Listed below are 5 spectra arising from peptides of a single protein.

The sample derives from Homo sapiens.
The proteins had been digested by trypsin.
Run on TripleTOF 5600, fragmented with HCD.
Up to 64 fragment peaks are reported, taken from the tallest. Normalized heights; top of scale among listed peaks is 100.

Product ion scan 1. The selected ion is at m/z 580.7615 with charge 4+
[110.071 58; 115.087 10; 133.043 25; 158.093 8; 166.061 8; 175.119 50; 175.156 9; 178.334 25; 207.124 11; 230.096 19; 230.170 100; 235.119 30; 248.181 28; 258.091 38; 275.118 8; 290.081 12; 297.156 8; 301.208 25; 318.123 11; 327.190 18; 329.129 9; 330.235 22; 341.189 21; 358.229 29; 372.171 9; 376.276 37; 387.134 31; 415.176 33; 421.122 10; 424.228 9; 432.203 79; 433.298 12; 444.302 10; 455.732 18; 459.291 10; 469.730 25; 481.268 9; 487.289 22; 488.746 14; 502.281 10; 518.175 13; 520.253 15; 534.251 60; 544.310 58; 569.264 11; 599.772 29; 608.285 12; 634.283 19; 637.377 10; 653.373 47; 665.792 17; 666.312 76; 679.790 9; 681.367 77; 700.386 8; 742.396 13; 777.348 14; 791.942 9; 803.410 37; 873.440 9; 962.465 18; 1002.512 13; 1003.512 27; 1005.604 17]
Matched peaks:
imm. H	110.07
imm. C(cam)	133.04
y1-NH3	158.09
y1	175.12
int(HP-CO)	207.12
int(PC[+57.0215]-CO)	230.10
cleaved tag	230.17
int(HP)	235.12
int(PC[+57.0215])	258.09
int(C[+57.0215]E)	290.08
int(PAQ)	297.16
b1	301.21
y2-NH3	318.12
int(C[+57.0215]PA)	329.13
b4^2	341.19
int(PC[+57.0215]E)	387.13
y3-NH3	415.18
int(C[+57.0215]EM)	421.12
y3	432.20
a2	459.29
b6^2	469.73
b2	487.29
int(PC[+57.0215]EM)	518.18
b7^2	534.25
b3	544.31
y4	569.26
b8^2	599.77
a4	653.37
y5	666.31
b9^2	679.79
b4	681.37
y6-NH3	777.35
y8	962.47
Suggested sequence: [+229.1629]-AWGHPC[+57.0215]EMC[+57.0215]PAQPHPC[+57.0215]R
Confidence: almost certain
Other candidates: none close

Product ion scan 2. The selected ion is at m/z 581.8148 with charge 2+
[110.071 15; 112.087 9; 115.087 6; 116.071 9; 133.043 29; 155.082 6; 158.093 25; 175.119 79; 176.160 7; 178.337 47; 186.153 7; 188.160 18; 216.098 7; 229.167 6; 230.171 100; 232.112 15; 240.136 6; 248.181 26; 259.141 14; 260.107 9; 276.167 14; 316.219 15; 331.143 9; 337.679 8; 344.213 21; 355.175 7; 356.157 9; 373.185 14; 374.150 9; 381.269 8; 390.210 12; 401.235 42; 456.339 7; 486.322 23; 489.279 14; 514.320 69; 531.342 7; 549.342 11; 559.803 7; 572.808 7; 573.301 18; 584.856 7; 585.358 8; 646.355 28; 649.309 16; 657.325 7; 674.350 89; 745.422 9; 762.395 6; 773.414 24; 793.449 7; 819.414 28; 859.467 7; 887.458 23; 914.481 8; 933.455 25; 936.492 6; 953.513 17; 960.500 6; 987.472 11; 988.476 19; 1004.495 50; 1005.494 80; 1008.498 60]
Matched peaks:
imm. R-NH3	112.09
imm. C(cam)	133.04
y1-NH3	158.09
y1	175.12
int(NT)	216.10
cleaved tag	230.17
int(C[+57.0215]V-CO)	232.11
y2-NH3	259.14
int(C[+57.0215]V)	260.11
y2	276.17
a1	316.22
int(GLC[+57.0215])	331.14
b1	344.21
y3-NH3	373.19
int(C[+57.0215]VN)	374.15
y3	390.21
b2	401.24
a3	486.32
y4	489.28
b3	514.32
precursor-H2O^2	572.81
precursor-NH3^2	573.30
a4	646.36
y5	649.31
b4-NH3	657.33
b4	674.35
a5	745.42
y6	762.40
b5	773.41
y7	819.41
a6	859.47
b6	887.46
Suggested sequence: [+229.1629]-NGLC[+57.0215]VNTR
Confidence: almost certain
Other candidates: none close

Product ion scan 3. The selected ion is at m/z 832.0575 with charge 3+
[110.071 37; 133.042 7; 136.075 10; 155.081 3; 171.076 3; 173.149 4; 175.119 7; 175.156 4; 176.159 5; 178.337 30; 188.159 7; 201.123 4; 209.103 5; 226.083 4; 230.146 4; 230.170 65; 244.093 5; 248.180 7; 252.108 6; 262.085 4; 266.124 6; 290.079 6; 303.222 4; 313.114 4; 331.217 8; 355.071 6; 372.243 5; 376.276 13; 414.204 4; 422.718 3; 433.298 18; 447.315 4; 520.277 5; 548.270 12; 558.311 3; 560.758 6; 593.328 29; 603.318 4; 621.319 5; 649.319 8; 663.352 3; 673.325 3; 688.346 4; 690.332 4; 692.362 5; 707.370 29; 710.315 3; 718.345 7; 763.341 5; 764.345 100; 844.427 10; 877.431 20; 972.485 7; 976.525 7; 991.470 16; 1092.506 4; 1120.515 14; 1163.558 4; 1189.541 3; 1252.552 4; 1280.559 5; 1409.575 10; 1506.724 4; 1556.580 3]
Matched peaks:
imm. H	110.07
imm. C(cam)	133.04
int(AH)	209.10
int(NE-H2O)	226.08
cleaved tag	230.17
int(NE)	244.09
int(HN)	252.11
int(C[+57.0215]T)	262.09
int(GAH)	266.12
int(EC[+57.0215])	290.08
a1	303.22
b1	331.22
y1	376.28
y5-NH3^2	414.20
y5^2	422.72
y2	433.30
a3	520.28
b3	548.27
y3	593.33
a4	621.32
b4	649.32
y4	707.37
b5	764.35
y5	844.43
b6	877.43
y7	972.49
b7	991.47
b8	1120.52
b10	1409.58
Suggested sequence: [+229.1629]-TGC[+57.0215]TDINEC[+57.0215]EIGAHNC[+57.0215]GK[+229.1629]
Confidence: almost certain
Other candidates: none close

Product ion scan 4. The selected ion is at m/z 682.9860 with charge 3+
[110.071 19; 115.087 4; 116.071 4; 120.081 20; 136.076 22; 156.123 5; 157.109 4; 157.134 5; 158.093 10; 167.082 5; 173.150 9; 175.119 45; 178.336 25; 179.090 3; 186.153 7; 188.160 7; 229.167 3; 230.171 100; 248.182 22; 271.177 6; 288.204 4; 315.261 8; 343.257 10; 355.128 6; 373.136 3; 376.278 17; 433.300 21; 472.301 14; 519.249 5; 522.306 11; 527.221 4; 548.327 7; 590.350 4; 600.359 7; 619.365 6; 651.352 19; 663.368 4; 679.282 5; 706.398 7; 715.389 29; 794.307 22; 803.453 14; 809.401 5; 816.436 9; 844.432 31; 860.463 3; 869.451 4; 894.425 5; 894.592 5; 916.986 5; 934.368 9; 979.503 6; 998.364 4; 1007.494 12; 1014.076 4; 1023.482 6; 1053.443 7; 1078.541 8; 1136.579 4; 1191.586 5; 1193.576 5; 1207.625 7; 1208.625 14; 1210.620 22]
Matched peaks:
imm. F	120.08
cleaved tag	230.17
y1	376.28
y2	433.30
b2	519.25
y3	548.33
y4	619.37
b3	679.28
y5	706.40
b4	794.31
y6	803.45
b6-CH4SO	934.37
b6	998.36
Suggested sequence: [+229.1629]-C[+57.0215]EC[+57.0215]DM[+15.9949]GFVPSADGK[+229.1629]
Confidence: almost certain
Other candidates: none close
Likely also present: [+229.1629]-LEQDEYALR (2+, m/z 683.37): y1 175.12, y2 288.20, b2 472.30, y4 522.31, b3 600.36, y5 651.35, b4 715.39, b5 844.43, b6 1007.49, y8 1023.48

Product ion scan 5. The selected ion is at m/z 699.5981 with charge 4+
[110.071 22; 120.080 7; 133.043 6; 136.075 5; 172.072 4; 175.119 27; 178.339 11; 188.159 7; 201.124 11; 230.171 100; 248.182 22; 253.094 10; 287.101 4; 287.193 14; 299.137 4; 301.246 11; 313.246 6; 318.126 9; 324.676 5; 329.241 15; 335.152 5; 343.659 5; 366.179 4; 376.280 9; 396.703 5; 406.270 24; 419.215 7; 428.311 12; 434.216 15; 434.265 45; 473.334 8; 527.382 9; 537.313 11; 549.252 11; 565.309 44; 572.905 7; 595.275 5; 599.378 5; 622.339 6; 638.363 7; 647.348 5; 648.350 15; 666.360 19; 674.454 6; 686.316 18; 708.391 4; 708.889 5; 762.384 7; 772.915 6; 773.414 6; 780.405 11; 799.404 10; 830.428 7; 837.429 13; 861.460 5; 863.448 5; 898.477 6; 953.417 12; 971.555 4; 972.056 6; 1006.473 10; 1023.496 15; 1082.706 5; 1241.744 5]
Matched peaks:
imm. H	110.07
imm. F	120.08
int(NG)	172.07
y1	175.12
cleaved tag	230.17
int(HD)	253.09
b1	287.19
y2-NH3	318.13
y2	335.15
y5^2	343.66
int(IHD)	366.18
a2	406.27
y3	434.22
b2	434.27
a3	537.31
y4	549.25
b3	565.31
a4	638.36
int(EC[+57.0215]K[+229.1629])	647.35
b4-H2O	648.35
b4	666.36
y5	686.32
y9^2	708.39
y9^2 M+1	708.89
b5-H2O	762.38
y10^2	772.92
y10^2 M+1	773.41
b5	780.41
y6	799.40
y11^2	830.43
b6	837.43
y7	898.48
b8-NH3	1006.47
b8	1023.50
Suggested sequence: [+229.1629]-GFMTNGADIDEC[+57.0215]K[+229.1629]VIHDVC[+57.0215]R
Confidence: almost certain
Other candidates: none close

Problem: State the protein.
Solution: Fibrillin-1 (FBN1, P35555).